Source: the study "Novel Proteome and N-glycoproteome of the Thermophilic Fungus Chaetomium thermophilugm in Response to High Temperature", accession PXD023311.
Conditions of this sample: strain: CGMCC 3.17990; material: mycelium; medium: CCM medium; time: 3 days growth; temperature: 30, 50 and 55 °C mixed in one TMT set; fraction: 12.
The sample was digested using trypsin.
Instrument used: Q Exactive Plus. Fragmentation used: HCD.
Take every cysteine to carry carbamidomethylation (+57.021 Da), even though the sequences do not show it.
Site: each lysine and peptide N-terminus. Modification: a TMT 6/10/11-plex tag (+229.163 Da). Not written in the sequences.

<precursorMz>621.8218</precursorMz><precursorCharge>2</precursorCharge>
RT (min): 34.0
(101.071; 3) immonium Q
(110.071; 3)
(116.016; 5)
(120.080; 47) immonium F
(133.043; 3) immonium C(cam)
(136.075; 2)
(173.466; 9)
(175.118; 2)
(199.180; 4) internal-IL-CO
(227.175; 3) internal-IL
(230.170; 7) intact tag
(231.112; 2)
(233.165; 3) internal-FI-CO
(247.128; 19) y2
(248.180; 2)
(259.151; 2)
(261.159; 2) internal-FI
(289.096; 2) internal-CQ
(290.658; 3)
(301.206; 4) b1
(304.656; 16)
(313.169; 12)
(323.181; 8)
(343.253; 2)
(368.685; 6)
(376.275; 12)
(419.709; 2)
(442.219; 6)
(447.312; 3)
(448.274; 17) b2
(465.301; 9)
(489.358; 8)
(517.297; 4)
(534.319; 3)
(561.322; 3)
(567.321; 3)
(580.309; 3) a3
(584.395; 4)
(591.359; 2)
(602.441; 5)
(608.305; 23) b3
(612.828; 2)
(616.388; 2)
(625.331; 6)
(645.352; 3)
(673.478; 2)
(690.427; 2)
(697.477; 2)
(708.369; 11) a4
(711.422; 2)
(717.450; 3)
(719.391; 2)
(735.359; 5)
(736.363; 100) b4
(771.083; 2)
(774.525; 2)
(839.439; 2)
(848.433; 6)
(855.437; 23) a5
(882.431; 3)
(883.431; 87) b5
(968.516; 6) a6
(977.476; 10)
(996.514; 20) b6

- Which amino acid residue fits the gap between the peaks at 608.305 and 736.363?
  Here the gap is 128.058, a match for glutamine (Q) with its residue mass of 128.059.

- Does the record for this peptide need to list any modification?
  No, none to report.

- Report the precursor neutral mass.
  Multiplying (m/z − 1.00728) by 2 gives a neutral mass of 1241.629 Da.

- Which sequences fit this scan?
  AFCQFILD - very high

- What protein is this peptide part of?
  Elongation factor 2 (CTHT_0033570, G0S5T7, Chaetomium thermophilum), residues 274 to 281.

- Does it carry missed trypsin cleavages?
  No.

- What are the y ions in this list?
  y2.